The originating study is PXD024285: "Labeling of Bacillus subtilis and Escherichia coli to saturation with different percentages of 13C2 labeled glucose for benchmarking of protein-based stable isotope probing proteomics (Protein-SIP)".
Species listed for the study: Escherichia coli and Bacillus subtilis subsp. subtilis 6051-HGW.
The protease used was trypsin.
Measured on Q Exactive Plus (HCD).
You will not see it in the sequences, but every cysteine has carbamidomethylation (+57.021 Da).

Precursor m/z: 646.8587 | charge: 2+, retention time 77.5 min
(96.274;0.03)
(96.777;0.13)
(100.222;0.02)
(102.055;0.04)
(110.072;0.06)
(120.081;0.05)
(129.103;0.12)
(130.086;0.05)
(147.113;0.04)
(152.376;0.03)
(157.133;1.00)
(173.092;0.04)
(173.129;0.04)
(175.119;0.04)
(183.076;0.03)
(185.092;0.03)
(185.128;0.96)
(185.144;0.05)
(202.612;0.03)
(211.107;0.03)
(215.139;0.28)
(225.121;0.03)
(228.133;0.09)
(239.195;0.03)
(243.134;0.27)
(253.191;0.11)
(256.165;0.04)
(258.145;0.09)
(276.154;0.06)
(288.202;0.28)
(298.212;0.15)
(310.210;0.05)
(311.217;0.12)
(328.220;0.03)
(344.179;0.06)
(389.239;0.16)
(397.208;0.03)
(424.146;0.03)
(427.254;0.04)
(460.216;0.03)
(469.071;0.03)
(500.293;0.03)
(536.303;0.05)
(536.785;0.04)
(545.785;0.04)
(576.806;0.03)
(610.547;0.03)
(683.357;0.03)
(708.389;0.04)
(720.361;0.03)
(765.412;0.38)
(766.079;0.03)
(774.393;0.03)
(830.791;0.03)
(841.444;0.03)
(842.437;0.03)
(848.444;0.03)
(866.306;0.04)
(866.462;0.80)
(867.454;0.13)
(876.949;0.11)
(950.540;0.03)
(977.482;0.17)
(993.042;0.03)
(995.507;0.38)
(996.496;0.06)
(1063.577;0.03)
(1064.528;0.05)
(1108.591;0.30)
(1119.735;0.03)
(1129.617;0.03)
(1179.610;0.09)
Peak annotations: 147.113 (y1), 276.154 (y2), 389.239 (y3), 536.303 (y4), 708.389 (y6), 765.412 (y7), 866.462 (y8), 995.507 (y9), 1108.591 (y10), 1179.610 (y11), 185.128 (b2), 298.212 (b3), 427.254 (b4), 129.103 (y1-H2O), 130.086 (y1-NH3), 258.145 (y2-H2O), 848.444 (y8-H2O), 977.482 (y9-H2O), 545.785 (y10-H2O++), 157.133 (a2), 173.092 (internal-TA), 215.139 (internal-LE-CO), 225.121 (internal-LE-H2O), 243.134 (internal-LE), 344.179 (internal-LET), 102.055 (immonium E), 120.081 (immonium F)
What it could be: {"LALETGTAFIEK": 0.99}
Modified residues: none
Intensity explained: 72%
Backbone bonds with an ion: 10 of 11
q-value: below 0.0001
Source protein: Methylthioribose kinase (mtnK, O31663)
Precursor neutral mass: 1291.703 Da
Order not fixed by the main ion series: T7-A8